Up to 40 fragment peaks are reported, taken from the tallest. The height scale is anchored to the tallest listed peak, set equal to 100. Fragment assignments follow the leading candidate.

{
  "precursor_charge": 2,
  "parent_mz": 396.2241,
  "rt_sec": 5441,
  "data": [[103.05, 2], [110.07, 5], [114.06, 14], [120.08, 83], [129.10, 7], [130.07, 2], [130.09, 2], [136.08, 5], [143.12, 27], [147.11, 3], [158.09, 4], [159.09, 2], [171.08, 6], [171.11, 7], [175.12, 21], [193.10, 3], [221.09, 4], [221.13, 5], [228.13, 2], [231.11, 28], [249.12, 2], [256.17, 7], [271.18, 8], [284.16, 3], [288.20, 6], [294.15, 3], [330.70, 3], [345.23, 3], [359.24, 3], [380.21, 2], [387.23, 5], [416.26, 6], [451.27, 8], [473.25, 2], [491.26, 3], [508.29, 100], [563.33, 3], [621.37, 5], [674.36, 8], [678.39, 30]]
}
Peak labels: y(1) 175.12, y(2) 288.20, y(3) 451.27, y(4) 508.29, y(5) 621.37, y(6) 678.39, b(1) 114.06, b(2) 171.08, b(3) 284.16, y(1)-NH3 158.09, y(2)-NH3 271.18, y(4)-NH3 491.26, a(3) 256.17, internal GL-CO 143.12, internal GL 171.11, internal GY-CO 193.10, internal GY 221.09, internal GLG 228.13, Imm-Y 136.08
Top hit: (ac)-AGLGYLR - confident, 99%
Formula: C36H58N10O10
Error: -0.1 ppm
Explained intensity: 59%
Backbone bonds with an ion: 6 of 6
Residues whose order the peaks leave open: none

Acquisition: The biological material was derived from Mus musculus. Sample details: genotype: wild type; material: intestine; extract: integral membrane fraction (carbonate-extracted); time: adult. Protein cleavage by trypsin.